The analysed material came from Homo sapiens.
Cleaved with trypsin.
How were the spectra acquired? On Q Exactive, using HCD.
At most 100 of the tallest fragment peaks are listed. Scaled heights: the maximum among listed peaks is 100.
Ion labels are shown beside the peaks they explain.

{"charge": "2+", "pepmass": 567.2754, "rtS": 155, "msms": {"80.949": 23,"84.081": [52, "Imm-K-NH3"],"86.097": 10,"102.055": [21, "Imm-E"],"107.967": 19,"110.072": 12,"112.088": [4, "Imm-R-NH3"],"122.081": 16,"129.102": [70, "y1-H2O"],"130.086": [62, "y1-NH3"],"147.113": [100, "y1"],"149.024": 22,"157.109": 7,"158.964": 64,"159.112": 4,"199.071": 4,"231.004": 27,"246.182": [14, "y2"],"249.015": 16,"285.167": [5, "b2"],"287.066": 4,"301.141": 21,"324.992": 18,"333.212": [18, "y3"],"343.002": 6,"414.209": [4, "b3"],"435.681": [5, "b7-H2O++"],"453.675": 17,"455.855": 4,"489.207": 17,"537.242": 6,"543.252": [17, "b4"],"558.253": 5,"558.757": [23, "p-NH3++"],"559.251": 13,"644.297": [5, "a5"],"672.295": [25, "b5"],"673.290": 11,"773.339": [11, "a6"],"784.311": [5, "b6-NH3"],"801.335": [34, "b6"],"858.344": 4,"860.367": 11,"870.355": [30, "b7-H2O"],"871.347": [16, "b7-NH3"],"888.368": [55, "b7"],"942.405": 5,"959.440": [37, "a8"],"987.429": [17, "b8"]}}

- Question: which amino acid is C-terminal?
  That is lysine (K).

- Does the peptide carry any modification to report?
  No modification to report.

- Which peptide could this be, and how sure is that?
  RQEEEESVK [0.99]

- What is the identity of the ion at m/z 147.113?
  m/z 147.113 is y1: the last residue (K), charge 1+.